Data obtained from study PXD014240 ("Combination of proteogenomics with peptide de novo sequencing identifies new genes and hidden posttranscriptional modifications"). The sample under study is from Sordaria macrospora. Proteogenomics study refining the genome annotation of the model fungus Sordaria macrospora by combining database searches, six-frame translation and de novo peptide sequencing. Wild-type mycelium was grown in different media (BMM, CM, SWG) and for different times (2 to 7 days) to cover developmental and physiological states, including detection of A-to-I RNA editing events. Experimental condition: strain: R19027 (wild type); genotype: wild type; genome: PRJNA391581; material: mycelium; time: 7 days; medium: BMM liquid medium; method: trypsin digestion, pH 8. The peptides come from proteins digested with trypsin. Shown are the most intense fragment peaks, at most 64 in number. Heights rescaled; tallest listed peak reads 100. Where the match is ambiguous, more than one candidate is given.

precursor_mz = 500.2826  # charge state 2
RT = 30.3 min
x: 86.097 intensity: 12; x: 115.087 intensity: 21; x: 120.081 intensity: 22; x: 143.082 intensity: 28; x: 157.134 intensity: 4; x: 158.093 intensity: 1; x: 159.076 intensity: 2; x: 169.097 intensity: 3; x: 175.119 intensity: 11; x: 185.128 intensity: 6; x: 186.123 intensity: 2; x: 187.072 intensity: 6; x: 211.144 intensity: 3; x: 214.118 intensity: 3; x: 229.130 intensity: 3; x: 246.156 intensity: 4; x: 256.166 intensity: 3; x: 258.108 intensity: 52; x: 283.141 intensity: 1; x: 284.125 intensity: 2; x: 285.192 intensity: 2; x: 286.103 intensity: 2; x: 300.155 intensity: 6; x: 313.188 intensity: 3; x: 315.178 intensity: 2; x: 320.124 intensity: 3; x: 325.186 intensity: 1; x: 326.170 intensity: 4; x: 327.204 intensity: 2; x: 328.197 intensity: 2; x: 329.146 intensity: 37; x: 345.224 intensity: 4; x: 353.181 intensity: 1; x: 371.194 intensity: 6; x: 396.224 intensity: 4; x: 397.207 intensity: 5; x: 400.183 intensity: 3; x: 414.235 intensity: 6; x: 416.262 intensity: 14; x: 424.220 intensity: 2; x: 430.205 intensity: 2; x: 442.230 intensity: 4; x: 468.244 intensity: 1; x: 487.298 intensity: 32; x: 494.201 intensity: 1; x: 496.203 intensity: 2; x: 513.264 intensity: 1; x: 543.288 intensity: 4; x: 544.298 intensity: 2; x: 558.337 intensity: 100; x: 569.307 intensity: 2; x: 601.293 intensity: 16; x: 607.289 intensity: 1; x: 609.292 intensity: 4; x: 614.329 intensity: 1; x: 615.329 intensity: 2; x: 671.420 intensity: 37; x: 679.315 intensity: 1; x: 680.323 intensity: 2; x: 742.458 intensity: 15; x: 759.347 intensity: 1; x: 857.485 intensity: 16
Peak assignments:
175.119 y1 +R
246.156 y2 +A
345.224 y3 +V
416.262 y4 +A
487.298 y5 +A
558.337 y6 +A
671.420 y7 +I
742.458 y8 +A
857.485 y9 +D
143.082 b2 +AA
258.108 b3 +D
329.146 b4 +A
442.230 b5 +I
513.264 b6 +A
158.093 y1-NH3
229.130 y2-NH3
328.197 y3-NH3
424.220 b5-H2O
115.087 a2
414.235 a5
157.134 int(AI-CO)
159.076 int(AD-CO)
185.128 int(AI)
187.072 int(AD)
214.118 int(AAA)
256.166 int(AIA)
300.155 int(DAI)
313.188 int(AAAV)
327.204 int(AIAA)
371.194 int(ADAI)
86.097 Imm-L/I
Hits:
- AADAIAAAVAR, 99%
PTMs: none
Precursor error: -0.2 ppm
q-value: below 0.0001
Protein match: Cytoskeleton assembly control protein SLA2 (SMACR_05400, A0A8S8ZMF4)
Residues: 828-838
Organism: Sordaria macrospora
Measured neutral mass: 998.551 Da
Order taken from the database: none